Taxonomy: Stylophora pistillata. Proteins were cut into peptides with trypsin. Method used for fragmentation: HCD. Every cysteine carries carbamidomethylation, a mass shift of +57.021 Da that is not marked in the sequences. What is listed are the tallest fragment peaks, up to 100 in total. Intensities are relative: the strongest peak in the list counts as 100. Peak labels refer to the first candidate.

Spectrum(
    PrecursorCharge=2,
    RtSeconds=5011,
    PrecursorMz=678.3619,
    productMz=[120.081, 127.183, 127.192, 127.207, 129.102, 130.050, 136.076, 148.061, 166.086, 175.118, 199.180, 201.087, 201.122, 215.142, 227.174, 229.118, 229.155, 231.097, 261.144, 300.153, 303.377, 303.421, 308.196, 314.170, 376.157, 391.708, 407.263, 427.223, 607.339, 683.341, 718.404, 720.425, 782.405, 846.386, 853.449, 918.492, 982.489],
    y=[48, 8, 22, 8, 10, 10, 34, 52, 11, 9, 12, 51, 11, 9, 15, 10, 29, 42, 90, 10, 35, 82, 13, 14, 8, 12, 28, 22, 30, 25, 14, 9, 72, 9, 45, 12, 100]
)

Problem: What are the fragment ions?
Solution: 148.061 [y1 +E] | 261.144 [y2 +L] | 229.118 [b2 +LD] | 376.157 [b3 +M(+15.99)] | 683.341 [b6 +PPL] | 782.405 [b7 +V] | 853.449 [b8 +A] | 982.489 [b9 +E] | 130.050 [y1-H2O] | 918.492 [b9-CH4SO] | 201.122 [a2] | 199.180 [int. LL-CO] | 201.087 [int. AE] | 227.174 [int. LL] | 300.153 [int. VAE] | 308.196 [int. PPL] | 314.170 [int. AEL] | 407.263 [int. PPLV]

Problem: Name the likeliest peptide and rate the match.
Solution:
1. LDM(+15.99)PPLVAELLE - 99%